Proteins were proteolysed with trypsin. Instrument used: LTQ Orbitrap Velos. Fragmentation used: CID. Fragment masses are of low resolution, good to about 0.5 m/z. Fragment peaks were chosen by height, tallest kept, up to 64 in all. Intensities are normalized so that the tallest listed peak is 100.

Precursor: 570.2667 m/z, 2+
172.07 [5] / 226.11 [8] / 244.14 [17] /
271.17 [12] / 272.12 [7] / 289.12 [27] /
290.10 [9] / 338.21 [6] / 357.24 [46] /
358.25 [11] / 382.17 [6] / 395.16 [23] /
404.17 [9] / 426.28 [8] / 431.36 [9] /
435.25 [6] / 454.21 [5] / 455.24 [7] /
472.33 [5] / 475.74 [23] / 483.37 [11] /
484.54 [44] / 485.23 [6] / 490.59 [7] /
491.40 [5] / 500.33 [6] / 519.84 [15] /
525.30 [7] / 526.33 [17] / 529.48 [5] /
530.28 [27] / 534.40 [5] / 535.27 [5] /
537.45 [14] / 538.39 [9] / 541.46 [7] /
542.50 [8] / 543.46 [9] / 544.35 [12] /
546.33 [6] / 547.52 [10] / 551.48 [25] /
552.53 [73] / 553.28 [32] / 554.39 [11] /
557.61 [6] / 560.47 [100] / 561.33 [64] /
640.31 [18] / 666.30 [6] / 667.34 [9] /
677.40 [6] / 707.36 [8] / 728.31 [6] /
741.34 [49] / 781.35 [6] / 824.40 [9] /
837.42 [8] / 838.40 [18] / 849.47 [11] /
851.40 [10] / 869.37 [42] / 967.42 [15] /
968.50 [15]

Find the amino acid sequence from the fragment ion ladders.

From precursor m/z 570.2667 and charge 2+, the neutral mass comes to 1138.519 Da.

With water plus a proton (19.018) as the starting point, the y ladder from the C-terminus reads:
y2 338.21: +319.19 = a gap that could be R + Y
y3 395.16: +56.95 = G
y4 526.33: +131.17 = M
y5 640.31: +113.98 = N
y6 741.34: +101.03 = T
y7 869.37: +128.03 = K/Q
y8 968.50: +99.13 = V
End of the y ladder to MH+: 171.03 = a gap that could be G + N

b ions read from the N-terminal end; the starting point is a proton (1.007):
b2 172.07: +171.06 = a gap that could be G + N
b3 271.17: +99.10 = V
b5 500.33: +229.16 = a gap that could be D + N, or K/Q + T

Partial sequence: [171.06 Da]V(K/Q)TNMG[319.19 Da].

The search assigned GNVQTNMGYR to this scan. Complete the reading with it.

- GN: calculated 171.064, observed 171.06
- YR: calculated 319.164, observed 319.19
Its calculated mass is 1138.519 Da, and the precursor gives 1138.519.

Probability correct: 99%
Peak labels:
mz,ion
172.07,b_2
271.17,b_3
338.21,y_2
382.17,b_4-NH3
395.16,y_3
435.25,y_7^2+
472.33,a_5
484.54,y_8^2+
500.33,b_5
526.33,y_4
640.31,y_5
728.31,b_7-NH3
741.34,y_6
851.40,y_7-H2O
869.37,y_7
968.50,y_8